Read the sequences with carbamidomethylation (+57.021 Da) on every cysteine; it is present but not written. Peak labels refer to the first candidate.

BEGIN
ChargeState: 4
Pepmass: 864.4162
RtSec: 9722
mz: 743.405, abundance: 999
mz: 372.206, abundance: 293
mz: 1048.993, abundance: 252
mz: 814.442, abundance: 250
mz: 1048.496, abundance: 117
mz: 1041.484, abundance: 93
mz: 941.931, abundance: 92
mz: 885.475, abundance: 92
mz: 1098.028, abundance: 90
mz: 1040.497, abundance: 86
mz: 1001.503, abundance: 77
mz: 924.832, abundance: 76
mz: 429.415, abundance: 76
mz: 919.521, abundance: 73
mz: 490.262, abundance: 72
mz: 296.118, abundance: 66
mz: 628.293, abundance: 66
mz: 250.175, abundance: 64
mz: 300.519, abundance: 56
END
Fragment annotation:
490.262  y4
743.405  y7
372.206  y7++
814.442  y8
885.475  y9
941.931  b17++
628.293  b17+++
1048.496  b19++
1098.028  b20++
1048.993  b19++ iso1
Peptide: KNHEEEM[Oxidation]LALRGQTGGDVNVEMDAAPGVDLSR (low) or KNHEEEMLALRGQTGGDVNVEM[Oxidation]DAAPGVDLSR (very low)
Precursor neutral mass: 3453.636 Da

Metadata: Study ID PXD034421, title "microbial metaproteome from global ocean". Organism(s): Escherichia coli. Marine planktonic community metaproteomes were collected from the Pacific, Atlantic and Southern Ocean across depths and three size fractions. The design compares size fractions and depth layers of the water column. Recorded for this sample: material: seawater plankton. Proteins were cut into peptides with trypsin. Note that the instrument was Q Exactive.